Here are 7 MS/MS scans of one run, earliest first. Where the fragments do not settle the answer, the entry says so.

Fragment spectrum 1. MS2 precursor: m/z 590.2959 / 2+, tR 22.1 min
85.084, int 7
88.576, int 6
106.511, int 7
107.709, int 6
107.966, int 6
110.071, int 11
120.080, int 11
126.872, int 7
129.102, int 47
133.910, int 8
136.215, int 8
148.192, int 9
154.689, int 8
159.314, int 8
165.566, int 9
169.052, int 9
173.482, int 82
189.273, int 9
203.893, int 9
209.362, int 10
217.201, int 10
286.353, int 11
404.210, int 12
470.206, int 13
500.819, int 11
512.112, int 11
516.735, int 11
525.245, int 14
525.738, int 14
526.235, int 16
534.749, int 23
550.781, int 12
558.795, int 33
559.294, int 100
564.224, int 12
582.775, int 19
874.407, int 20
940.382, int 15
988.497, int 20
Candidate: not identified

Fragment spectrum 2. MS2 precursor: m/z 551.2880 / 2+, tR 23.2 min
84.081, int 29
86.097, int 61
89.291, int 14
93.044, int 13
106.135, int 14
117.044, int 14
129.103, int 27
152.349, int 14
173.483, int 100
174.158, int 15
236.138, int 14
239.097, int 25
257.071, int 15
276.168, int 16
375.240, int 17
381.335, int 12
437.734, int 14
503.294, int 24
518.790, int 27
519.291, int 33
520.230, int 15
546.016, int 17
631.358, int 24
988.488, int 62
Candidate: unassigned

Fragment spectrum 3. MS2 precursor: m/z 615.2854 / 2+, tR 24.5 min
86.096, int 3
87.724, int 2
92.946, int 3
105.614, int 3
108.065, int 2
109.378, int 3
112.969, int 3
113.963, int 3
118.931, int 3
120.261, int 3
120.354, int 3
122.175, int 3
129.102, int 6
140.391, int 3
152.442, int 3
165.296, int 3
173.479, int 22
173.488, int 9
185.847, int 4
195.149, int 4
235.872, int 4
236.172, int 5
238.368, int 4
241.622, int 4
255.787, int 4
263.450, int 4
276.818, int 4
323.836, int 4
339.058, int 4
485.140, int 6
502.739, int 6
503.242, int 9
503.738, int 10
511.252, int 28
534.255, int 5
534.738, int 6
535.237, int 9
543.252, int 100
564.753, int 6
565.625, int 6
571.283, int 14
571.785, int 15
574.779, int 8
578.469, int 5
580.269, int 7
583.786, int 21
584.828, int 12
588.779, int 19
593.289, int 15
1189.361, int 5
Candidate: no reliable match

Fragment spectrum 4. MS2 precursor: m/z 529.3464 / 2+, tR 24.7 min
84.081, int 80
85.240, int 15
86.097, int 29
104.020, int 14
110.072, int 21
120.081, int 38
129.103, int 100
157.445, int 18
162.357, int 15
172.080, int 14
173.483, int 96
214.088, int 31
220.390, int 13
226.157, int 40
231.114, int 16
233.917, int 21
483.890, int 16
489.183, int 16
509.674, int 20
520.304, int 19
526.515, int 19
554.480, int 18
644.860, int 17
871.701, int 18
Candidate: unassigned

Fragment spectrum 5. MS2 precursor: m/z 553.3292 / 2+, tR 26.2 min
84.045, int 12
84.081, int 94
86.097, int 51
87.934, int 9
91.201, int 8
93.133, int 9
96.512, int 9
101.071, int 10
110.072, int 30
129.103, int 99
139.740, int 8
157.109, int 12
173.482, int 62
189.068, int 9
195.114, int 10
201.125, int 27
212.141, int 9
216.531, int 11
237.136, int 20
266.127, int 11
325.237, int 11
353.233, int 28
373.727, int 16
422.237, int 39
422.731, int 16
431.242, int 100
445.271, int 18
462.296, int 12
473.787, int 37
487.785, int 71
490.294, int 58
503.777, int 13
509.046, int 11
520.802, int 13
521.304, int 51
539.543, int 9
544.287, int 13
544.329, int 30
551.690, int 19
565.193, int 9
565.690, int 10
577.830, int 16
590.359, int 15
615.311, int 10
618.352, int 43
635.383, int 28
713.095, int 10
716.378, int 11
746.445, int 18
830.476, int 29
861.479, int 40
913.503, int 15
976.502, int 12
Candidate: RPVHQKDIL (0.90)
Formula: C49H84N16O13
Matched intensity: 54%
Ion assignments:
- 84.045: imm Q-17
- 84.081: imm K-17
- 86.097: imm L/I
- 101.071: imm Q
- 110.072: imm H
- 237.136: b2-17
- 266.127: internal-HQ
- 325.237: a3
- 353.233: b3
- 373.727: b6^2
- 422.237: b7-18^2
- 422.731: b7-17^2
- 431.242: b7^2
- 462.296: a4
- 487.785: b8^2
- 490.294: b4
- 544.329: prec-18^2
- 590.359: a5
- 618.352: b5
- 746.445: b6
- 861.479: b7

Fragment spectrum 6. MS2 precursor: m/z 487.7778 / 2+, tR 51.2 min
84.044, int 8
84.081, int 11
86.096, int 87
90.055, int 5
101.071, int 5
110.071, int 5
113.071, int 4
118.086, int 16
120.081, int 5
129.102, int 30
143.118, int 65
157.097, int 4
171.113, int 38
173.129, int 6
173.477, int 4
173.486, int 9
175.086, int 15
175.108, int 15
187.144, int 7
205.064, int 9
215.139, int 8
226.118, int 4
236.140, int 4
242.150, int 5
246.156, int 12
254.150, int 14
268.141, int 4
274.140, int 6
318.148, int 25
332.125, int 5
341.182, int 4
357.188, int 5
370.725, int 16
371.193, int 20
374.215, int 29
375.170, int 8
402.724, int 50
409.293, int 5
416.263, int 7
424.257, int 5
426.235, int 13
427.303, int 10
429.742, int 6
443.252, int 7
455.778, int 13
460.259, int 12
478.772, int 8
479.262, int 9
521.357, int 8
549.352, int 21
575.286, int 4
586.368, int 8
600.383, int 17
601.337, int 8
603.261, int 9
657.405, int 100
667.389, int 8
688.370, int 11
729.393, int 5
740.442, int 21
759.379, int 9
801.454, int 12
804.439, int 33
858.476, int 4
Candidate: GLM[Oxidation]GIIQRA (0.95)
Formula: C41H75N13O12S
Matched intensity: 64%
Ion assignments:
- 84.044: imm Q-17
- 86.096: imm L/I
- 90.055: y1
- 101.071: imm Q
- 143.118: a2
- 171.113: b2
- 205.064: internal-M[Oxidation]G
- 242.150: internal-IQ
- 246.156: y2
- 254.150: b3-64
- 318.148: b3
- 357.188: y3-17
- 370.725: y7-64^2
- 374.215: y3
- 375.170: b4
- 402.724: y7^2
- 424.257: b5-64
- 443.252: b8^2
- 455.778: prec-64^2
- 478.772: prec-18^2
- 479.262: prec-17^2
- 600.383: y5
- 601.337: b6
- 657.405: y6
- 729.393: b7
- 740.442: y7-64
- 804.439: y7

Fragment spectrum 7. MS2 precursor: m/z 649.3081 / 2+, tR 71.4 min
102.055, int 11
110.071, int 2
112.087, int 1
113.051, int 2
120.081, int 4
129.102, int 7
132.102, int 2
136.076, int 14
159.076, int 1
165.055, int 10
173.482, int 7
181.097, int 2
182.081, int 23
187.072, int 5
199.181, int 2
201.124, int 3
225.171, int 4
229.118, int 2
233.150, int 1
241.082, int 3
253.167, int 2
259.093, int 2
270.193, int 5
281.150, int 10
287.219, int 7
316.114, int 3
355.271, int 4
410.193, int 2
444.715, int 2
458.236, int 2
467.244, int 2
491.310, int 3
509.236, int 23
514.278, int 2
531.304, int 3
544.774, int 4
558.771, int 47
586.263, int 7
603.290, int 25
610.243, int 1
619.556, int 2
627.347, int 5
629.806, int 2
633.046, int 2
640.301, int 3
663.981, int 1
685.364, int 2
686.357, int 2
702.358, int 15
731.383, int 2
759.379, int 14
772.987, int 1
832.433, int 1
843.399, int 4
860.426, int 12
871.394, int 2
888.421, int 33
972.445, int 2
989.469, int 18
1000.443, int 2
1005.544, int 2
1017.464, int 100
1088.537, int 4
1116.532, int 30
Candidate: unknown

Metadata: Sample species: Homo sapiens. Which protease was used? None; the peptides were measured undigested. Fragmentation by HCD; spectra measured on Orbitrap Fusion.